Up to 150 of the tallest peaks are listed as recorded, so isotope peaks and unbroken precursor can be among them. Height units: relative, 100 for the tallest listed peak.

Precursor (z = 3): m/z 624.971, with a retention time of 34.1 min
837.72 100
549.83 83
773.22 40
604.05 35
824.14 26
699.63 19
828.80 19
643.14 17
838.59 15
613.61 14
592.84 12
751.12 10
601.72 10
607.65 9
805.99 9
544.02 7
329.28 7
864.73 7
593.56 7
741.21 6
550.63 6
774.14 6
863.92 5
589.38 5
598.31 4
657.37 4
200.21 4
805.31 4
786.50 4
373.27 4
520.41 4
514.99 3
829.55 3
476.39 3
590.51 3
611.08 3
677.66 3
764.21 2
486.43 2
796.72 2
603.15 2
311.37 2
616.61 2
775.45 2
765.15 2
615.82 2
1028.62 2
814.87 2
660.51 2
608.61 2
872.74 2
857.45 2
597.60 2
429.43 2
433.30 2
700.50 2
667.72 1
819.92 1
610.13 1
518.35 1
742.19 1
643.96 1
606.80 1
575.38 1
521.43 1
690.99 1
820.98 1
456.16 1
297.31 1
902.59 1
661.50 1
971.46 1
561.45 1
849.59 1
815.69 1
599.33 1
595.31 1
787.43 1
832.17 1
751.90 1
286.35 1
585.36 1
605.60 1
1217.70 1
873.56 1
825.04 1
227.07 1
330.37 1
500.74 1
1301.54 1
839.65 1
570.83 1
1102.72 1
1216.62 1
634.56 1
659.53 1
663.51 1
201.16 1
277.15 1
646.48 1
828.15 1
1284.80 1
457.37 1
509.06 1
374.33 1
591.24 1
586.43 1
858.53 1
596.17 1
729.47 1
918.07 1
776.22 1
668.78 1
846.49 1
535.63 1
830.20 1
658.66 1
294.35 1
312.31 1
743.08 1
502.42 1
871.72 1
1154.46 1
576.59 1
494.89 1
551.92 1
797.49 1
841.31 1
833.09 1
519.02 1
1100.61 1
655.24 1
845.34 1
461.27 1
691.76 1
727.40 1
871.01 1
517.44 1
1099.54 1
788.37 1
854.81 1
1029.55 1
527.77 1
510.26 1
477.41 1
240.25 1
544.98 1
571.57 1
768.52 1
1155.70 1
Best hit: AKEFIANAGNAEHM[+15.9949]PEK
P(correct): 0.99
PTMs: oxidation on M14; Explained intensity: 57%; Bonds covered: 14 of 16; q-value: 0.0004; Protein: Biopolymer transport protein ExbD/TolR (BatF92_33550, A0A139JTP0); Organism: Bacteroides thetaiotaomicron; Order not fixed by the main ion series: N10-A11, P15-E16
Assignments:
837.72 → y_15(2+)
549.83 → y_10(2+)
773.22 → y_14(2+)
699.63 → y_13(2+)
828.80 → y_15-18(2+) or y_15-17(2+)
643.14 → y_12(2+)
751.12 → b_14(2+)
601.72 → y_16(3+)
607.65 → y_11(2+)
863.92 → b_16(2+)
589.38 → b_5
598.31 → y_11-18(2+)
657.37 → y_5
200.21 → b_2
786.50 → y_6
373.27 → y_3
520.41 → y_4
514.99 → y_9(2+)
476.39 → b_4
677.66 → b_13(2+)
486.43 → y_8(2+)
521.43 → y_4 iso1
787.43 → y_6 iso1
374.33 → y_3 iso1
477.41 → b_4 iso1

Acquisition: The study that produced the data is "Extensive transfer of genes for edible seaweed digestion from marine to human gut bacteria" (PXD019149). This one is from Bacteroides thetaiotaomicron. Bacteroides thetaiotaomicron strain 3731 was grown on seaweed-derived carrageenan or galactose as the sole carbon source, in triplicate. Soluble, secreted and membrane proteomes were enriched and analysed by LC-MS/MS to find proteins used in seaweed polysaccharide degradation. Sample conditions: strain: 3731. Enzyme: trypsin. MS instrument: LTQ Orbitrap Classic | fragmentation: CID. Fragment tolerance: 0.5 m/z.